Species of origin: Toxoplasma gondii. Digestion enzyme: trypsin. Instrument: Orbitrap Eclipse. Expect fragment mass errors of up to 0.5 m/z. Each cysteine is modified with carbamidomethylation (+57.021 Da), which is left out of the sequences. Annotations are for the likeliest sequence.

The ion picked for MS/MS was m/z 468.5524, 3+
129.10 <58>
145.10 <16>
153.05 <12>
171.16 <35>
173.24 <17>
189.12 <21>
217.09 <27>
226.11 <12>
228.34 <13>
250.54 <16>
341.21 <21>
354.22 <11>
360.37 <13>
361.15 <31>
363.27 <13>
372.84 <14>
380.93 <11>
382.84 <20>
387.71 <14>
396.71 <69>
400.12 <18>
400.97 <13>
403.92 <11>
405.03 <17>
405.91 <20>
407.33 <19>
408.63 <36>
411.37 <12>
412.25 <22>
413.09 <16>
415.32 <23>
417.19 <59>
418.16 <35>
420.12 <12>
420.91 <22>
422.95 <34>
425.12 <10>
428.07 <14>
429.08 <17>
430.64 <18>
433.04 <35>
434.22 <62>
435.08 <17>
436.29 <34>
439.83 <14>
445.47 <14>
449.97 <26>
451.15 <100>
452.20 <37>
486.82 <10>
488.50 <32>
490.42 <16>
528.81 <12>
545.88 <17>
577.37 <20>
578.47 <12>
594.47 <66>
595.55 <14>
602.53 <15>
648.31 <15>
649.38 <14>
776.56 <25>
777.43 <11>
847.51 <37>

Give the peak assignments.
361.15	y3
490.42	y4
577.37	y5
648.31	y6
776.56	y7
847.51	y8
488.50	y9++
545.88	y10++
594.47	y11++
396.71	y11+++
217.09	b2
189.12	a2
777.43	y7 iso1

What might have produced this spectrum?
TDPDKAQASEEGR, 99%

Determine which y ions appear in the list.
y3, y4, y5, y6, y7, y8, y9, y10 and y11.

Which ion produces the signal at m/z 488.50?
m/z 488.50 is identified as y9++, representing the last 9 residues (KAQASEEGR), charge 2+.

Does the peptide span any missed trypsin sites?
Cleavage was missed after K5, for a total of 1.